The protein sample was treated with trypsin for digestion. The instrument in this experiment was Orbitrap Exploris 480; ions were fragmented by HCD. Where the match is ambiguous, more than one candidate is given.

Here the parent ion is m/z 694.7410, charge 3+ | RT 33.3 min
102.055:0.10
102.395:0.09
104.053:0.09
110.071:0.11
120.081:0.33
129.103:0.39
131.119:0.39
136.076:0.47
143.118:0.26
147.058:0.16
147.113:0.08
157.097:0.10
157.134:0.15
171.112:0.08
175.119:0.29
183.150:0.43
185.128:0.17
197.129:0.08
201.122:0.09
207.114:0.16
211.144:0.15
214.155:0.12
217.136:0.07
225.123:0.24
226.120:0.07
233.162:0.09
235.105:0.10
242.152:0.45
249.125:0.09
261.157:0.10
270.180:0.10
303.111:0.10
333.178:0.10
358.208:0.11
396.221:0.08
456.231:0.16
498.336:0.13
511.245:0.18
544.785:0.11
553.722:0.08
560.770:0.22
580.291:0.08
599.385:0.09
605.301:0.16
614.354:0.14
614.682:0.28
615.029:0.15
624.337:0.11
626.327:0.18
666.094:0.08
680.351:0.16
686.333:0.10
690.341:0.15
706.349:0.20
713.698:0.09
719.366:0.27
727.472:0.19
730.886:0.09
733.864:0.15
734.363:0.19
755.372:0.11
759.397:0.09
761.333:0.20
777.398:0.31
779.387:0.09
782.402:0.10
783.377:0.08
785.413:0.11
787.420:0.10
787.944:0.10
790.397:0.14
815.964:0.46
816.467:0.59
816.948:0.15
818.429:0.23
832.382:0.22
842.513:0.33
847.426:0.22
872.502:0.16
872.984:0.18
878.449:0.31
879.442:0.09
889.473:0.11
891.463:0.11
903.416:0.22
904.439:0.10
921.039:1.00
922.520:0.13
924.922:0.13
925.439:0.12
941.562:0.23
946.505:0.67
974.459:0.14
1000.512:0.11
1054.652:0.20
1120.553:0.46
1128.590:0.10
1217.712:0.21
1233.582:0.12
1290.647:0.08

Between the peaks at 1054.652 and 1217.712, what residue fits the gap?
Spacing 163.060 -> tyrosine (Y), residue mass 163.063.

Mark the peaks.
175.119 [y(1)+], 498.336 [y(4)+], 599.385 [y(5)+], 727.472 [y(6)+], 842.513 [y(7)+], 941.562 [y(8)+], 1054.652 [y(9)+], 1217.712 [y(10)+], 815.964 [y(14)++], 872.502 [y(15)++], 921.039 [y(16)++], 614.354 [y(16)+++], 242.152 [b(2)+], 225.123 [b(2)-NH3+], 889.473 [b(16)-NH3++], 214.155 [a(2)+], 396.221 [QPIG internal], 624.337 [PIGQDL internal], 136.076 [immonium Y], 816.467 [y(14)++ iso1]

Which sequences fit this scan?
IQPIGQDLYLVDKTPLLR
How sure: 0.99